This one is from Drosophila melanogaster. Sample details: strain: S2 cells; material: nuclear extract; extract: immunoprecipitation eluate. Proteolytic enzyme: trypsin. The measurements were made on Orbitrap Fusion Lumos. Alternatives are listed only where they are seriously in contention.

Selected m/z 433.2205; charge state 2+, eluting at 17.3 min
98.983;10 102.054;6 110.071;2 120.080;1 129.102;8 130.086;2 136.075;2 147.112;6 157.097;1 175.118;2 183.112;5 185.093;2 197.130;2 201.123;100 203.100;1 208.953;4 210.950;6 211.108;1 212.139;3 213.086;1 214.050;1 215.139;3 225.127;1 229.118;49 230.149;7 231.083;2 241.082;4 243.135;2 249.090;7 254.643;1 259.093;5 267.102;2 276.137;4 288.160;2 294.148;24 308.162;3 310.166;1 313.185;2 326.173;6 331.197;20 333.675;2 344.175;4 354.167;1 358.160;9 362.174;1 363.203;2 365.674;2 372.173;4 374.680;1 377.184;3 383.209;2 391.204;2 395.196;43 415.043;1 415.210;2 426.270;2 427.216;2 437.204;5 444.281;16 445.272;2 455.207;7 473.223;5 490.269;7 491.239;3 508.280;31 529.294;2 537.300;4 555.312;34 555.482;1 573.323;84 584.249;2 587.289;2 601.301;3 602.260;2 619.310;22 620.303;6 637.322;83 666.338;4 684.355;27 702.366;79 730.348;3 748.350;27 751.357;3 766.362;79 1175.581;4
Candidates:
1. VEELTM[Oxidation]K (confidence 0.99)
Molecular formula: C36H64N8O14S; Theoretical neutral mass: 864.4263 Da; Share of listed intensity explained: 80%; Cleavages seen: 6 of 6; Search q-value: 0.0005; Source protein: Regulatory protein zeste (z, P09956); Protein positions: 552-558; Neutral mass: 864.426 Da
Assignments:
- 147.112: y(1)
- 294.148: y(2)
- 395.196: y(3)
- 508.280: y(4)
- 254.643: y(4)^2
- 637.322: y(5)
- 766.362: y(6)
- 229.118: b(2)
- 358.160: b(3)
- 129.102: y(1)-H2O
- 130.086: y(1)-NH3
- 230.149: y(2)-CH4SO
- 276.137: y(2)-H2O
- 331.197: y(3)-CH4SO
- 377.184: y(3)-H2O
- 444.281: y(4)-CH4SO
- 490.269: y(4)-H2O
- 573.323: y(5)-CH4SO
- 619.310: y(5)-H2O
- 702.366: y(6)-CH4SO
- 748.350: y(6)-H2O
- 374.680: y(6)-H2O^2
- 211.108: b(2)-H2O
- 201.123: a(2)
- 197.130: int. LT-H2O
- 215.139: int. LT
- 241.082: int. EE-H2O
- 243.135: int. EL
- 249.090: int. TM[Oxidation]
- 259.093: int. EE
- 354.167: int. EEL-H2O
- 362.174: int. LTM[Oxidation]
- 372.173: int. EEL
- 473.223: int. EELT
- 102.054: imm. E